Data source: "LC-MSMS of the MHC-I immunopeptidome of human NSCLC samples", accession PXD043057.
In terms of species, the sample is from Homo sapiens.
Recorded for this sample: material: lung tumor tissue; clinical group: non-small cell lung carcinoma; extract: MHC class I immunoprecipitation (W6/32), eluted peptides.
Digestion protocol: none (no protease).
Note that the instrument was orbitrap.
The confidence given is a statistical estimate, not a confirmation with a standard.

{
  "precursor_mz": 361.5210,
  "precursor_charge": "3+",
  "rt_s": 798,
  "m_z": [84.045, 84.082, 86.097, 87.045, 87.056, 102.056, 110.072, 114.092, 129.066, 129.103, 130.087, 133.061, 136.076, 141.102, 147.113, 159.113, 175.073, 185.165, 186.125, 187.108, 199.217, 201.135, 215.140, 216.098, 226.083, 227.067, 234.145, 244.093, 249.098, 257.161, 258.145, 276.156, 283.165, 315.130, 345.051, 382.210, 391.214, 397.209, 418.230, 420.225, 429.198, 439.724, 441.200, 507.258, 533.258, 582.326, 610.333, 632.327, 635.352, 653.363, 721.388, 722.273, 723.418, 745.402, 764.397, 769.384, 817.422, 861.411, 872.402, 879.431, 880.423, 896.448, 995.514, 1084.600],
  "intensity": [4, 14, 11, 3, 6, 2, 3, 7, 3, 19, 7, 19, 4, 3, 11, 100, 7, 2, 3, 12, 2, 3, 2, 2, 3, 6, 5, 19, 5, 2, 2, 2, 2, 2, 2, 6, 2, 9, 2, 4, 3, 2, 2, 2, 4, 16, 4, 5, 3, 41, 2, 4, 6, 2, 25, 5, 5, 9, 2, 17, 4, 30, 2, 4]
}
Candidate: SVDQAGKYSK
Estimated probability: 0.99
Molecular formula: C46H75N13O17 | Calculated mass: 1081.5404 Da | Bond coverage: 8 of 9 | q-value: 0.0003 | Source protein: U3 small nucleolar ribonucleoprotein protein MPP10 (MPHOSPH10, O00566) | Residues: 603-612 | Taxon: Homo sapiens
Peaks accounted for: 147.113 = y1; 234.145 = y2; 397.209 = y3; 582.326 = y5; 653.363 = y6; 391.214 = y7 2+; 896.448 = y8; 995.514 = y9; 187.108 = b2; 129.103 = y1-H2O; 130.087 = y1-NH3; 635.352 = y6-H2O; 764.397 = y7-NH3; 382.210 = y7-H2O 2+; 439.724 = y8-H2O 2+; 159.113 = a2; 129.066 = internal AG; 186.125 = internal GK; 216.098 = internal DQ-CO; 244.093 = internal DQ; 257.161 = internal AGK; 315.130 = internal DQA; 420.225 = internal AGKY; 84.045 = Imm-Q-NH3; 84.082 = Imm-K-NH3; 136.076 = Imm-Y